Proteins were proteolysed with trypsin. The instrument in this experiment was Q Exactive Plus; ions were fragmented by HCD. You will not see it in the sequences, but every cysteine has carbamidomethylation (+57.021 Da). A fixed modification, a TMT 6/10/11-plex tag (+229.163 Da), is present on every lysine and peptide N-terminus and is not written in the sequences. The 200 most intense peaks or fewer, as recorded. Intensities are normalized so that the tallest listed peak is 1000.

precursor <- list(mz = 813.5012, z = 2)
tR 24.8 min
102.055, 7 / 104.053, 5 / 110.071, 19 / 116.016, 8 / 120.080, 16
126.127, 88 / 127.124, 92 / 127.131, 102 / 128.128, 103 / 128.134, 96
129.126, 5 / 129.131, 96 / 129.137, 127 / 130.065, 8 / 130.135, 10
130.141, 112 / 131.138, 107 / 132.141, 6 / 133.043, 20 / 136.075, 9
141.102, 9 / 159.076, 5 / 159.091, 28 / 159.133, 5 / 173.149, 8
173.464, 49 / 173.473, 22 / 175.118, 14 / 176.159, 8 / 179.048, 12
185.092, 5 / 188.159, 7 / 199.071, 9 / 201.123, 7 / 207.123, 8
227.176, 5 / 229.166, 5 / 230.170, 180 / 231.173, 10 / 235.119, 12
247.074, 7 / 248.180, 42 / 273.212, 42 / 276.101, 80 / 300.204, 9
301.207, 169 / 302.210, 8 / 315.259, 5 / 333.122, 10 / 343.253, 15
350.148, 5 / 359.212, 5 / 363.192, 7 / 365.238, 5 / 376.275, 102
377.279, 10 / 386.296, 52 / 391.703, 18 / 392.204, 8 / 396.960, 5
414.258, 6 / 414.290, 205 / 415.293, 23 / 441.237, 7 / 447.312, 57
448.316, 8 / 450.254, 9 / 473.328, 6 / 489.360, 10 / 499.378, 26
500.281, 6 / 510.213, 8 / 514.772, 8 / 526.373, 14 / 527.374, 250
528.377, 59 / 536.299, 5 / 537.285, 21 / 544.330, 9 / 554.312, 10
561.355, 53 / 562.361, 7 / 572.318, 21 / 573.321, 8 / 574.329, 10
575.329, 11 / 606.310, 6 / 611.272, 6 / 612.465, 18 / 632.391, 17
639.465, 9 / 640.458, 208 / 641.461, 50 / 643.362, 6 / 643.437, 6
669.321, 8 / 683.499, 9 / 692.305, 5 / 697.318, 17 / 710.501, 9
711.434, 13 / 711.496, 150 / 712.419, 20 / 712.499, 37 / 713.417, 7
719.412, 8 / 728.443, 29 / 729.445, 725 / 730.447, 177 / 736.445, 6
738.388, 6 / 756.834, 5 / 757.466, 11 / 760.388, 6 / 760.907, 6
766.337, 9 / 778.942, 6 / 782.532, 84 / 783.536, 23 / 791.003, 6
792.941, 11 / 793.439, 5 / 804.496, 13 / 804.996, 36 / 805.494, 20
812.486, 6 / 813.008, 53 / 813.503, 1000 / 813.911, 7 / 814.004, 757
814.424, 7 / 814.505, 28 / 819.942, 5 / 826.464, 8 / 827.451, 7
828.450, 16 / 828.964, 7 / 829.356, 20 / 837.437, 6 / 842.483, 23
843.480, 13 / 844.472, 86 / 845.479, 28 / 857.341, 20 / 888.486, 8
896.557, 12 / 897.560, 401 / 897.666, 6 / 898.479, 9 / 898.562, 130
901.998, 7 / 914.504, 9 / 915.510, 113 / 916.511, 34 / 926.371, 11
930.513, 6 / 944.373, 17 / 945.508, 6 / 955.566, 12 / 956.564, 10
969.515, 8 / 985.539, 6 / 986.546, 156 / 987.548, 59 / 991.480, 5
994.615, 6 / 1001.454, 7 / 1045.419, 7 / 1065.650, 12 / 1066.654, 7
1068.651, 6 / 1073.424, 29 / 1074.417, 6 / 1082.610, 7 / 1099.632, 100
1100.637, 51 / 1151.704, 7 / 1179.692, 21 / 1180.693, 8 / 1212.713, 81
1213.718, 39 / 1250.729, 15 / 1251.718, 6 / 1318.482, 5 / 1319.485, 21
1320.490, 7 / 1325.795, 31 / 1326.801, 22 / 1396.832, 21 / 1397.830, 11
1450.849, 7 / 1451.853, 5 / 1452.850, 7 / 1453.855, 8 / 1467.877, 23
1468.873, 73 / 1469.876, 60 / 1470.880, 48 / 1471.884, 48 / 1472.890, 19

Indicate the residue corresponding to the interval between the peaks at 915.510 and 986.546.
The peaks are 71.036 apart, matching alanine (A) with residue mass 71.037.

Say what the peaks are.
813.503 -> precursor^2 | 814.004 -> precursor^2 M+1 | 729.445 -> y5 | 897.560 -> b7 | 527.374 -> b3 | 640.458 -> b4 | 414.290 -> b2 | 230.170 -> whole tag | 730.447 -> y5 M+1 | 301.207 -> b1 | 986.546 -> y8 | 711.496 -> b5 | 898.562 -> b7 M+1 | 129.137 -> tag reporter | 915.510 -> y7 | 130.141 -> tag reporter | 131.138 -> tag reporter | 128.128 -> tag reporter | 127.131 -> tag reporter | 376.275 -> y1 | 1099.632 -> y9 | 128.134 -> tag reporter | 129.131 -> tag reporter | 127.124 -> tag reporter | 126.127 -> tag reporter | 844.472 -> y6 | 782.532 -> b6 | 1212.713 -> y10 | 528.377 -> b3 M+1 | 987.548 -> y8 M+1 | 447.312 -> y2 | 561.355 -> y3 | 386.296 -> a2 | 1100.637 -> y9 M+1 | 641.461 -> b4 M+1 | 273.212 -> a1 | 1213.718 -> y10 M+1 | 712.499 -> b5 M+1 | 804.996 -> precursor-NH3^2 | 916.511 -> y7 M+1 | 1325.795 -> y11 | 845.479 -> y6 M+1 | 814.505 -> precursor^2 M+2 | 499.378 -> a3 | 415.293 -> b2 M+1 | 783.536 -> b6 M+1 | 1326.801 -> y11 M+1 | 1179.692 -> b10 | 712.419 -> y5-NH3 | 805.494 -> precursor-NH3^2 M+1 | 612.465 -> a4 | 632.391 -> y4 | 1250.729 -> b11 | 804.496 -> precursor-H2O^2 | 1065.650 -> b9 | 377.279 -> y1 M+1 | 130.135 -> tag reporter | 231.173 -> whole tag M+1 | 544.330 -> y3-NH3 | 898.479 -> y7-NH3 | 683.499 -> a5 | 1180.693 -> b10 M+1 | 448.316 -> y2 M+1 | 302.210 -> b1 M+1 | 969.515 -> y8-NH3 | 826.464 -> y6-H2O | 1151.704 -> a10 | 827.451 -> y6-NH3 | 562.361 -> y3 M+1 | 1082.610 -> y9-NH3 | 713.417 -> y5-NH3 M+1 | 1066.654 -> b9 M+1 | 132.141 -> tag reporter M+1 | 994.615 -> b8 | 227.176 -> internal-IL | 129.126 -> tag reporter

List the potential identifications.
AILLAADPANAK (high)

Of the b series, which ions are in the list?
b1, b2, b3, b4, b5, b6, b7, b8, b9, b10 and b11.